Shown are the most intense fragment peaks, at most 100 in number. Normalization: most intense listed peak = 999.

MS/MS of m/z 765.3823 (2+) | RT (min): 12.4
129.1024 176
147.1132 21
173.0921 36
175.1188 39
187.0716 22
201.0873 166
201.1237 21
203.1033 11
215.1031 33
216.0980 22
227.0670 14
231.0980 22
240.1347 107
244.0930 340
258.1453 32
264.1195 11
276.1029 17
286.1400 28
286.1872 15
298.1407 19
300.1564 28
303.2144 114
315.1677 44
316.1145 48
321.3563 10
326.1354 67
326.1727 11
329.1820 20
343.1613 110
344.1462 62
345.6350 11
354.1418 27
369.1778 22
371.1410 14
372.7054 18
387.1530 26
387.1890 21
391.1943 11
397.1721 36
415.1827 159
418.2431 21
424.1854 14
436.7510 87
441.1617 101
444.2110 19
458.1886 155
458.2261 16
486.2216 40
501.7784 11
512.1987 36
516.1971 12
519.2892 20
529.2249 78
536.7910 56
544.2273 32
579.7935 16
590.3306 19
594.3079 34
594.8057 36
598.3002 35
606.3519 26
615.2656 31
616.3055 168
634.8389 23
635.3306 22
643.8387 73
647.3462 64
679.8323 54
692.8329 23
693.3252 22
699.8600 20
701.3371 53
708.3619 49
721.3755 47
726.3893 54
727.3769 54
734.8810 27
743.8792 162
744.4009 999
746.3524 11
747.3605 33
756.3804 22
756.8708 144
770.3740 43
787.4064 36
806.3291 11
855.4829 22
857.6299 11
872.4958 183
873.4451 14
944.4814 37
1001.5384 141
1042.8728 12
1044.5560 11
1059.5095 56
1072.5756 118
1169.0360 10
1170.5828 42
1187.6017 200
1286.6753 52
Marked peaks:
y1	147.1132
y2	303.2144
y3	418.2431
y4	519.2892
y5	590.3306
y6	647.3462
y7	744.4009
y7++	372.7054
y8	872.4958
y8++	436.7510
y9	1001.5384
y10	1072.5756
y10++	536.7910
y11	1187.6017
y11++	594.3079
y12	1286.6753
y12++	643.8387
y13++	708.3619
b2	244.0930
b3	343.1613
b4	458.1886
b5	529.2249
y1-H2O	129.1024
y2-NH3	286.1872
y7-H2O	726.3893
y7-NH3	727.3769
y11-NH3	1170.5828
y12-H2O++	634.8389
y12-NH3++	635.3306
a2	216.0980
a3	315.1677
p-H2O++	756.3804
p-NH3++	756.8708
internal-AT	173.0921
internal-DA	187.0716
internal-AE	201.0873
internal-VD	215.1031
internal-EK-H2O	240.1347
internal-EK	258.1453
internal-VDA	286.1400
internal-DAE	316.1145
internal-EVD-H2O	326.1354
internal-AEK	329.1820
internal-EVD	344.1462
internal-EVDA	415.1827
internal-DAEK	444.2110
y11++ isotope	594.8057
Peptide call: (carb)-AEVDAEKPGATDRK (confidence 99%)
Calculated monoisotopic mass: 1528.7481 Da | Share of listed intensity explained: 73% | Cleavages seen: 13 of 13 | Protein: Rho guanine nucleotide exchange factor 1 (ARHGEF1, Q92888) | Protein positions: 289-302 | Organism: Homo sapiens | Measured neutral mass: 1528.750 Da | Order taken from the database: none

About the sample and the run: This one is from Homo sapiens. Sample details: clinical group: histologically normal; time: adult; material: monocytes; extract: basic reversed-phase peptide fractionation; method: basic reversed-phase fractionation, LTQ Orbitrap Elite; fraction: 02. The sample was digested using trypsin. Fragmentation: HCD.